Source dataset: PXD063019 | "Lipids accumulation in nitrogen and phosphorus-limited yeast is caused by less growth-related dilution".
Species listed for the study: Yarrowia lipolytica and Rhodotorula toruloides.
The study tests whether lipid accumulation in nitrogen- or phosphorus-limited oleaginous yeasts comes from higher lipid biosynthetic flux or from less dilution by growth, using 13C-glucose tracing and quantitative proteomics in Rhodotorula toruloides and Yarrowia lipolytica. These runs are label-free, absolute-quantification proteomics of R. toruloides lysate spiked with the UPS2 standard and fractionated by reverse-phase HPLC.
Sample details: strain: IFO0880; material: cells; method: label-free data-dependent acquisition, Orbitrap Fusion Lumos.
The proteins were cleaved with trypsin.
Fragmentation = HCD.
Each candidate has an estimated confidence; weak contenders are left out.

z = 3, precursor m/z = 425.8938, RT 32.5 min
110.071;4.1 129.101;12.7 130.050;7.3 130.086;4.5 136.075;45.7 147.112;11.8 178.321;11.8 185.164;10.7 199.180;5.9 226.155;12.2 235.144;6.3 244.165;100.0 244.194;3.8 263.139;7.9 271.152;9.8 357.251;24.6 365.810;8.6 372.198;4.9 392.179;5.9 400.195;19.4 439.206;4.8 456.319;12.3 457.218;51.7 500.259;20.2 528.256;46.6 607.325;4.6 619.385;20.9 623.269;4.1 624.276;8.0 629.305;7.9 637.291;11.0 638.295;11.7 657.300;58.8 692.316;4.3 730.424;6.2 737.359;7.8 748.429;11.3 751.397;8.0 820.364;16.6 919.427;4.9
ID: RNEGAEYVIPK, almost certain, 99%
Modifications: none; Chemical formula: C56H90N16O18; Calculated mass: 1274.6619 Da; Precursor mass error: -1.8 ppm
Annotation:
110.071;4.1 [n/a] 129.101;12.7 [y1-H2O] 130.050;7.3 [n/a] 130.086;4.5 [y1-NH3] 136.075;45.7 [imm(Y)] 147.112;11.8 [y1] 178.321;11.8 [n/a] 185.164;10.7 [n/a] 199.180;5.9 [n/a] 226.155;12.2 [y2-H2O] 235.144;6.3 [int. YV-CO] 244.165;100.0 [y2] 244.194;3.8 [n/a] 263.139;7.9 [int. YV] 271.152;9.8 [b2] 357.251;24.6 [y3] 365.810;8.6 [n/a] 372.198;4.9 [a3] 392.179;5.9 [n/a] 400.195;19.4 [b3] 439.206;4.8 [b4-H2O] 456.319;12.3 [y4] 457.218;51.7 [b4] 500.259;20.2 [a5] 528.256;46.6 [b5] 607.325;4.6 [n/a] 619.385;20.9 [y5] 623.269;4.1 [n/a] 624.276;8.0 [n/a] 629.305;7.9 [a6] 637.291;11.0 [n/a] 638.295;11.7 [n/a] 657.300;58.8 [b6] 692.316;4.3 [n/a] 730.424;6.2 [y6-H2O] 737.359;7.8 [n/a] 748.429;11.3 [y6] 751.397;8.0 [n/a] 820.364;16.6 [b7] 919.427;4.9 [b8]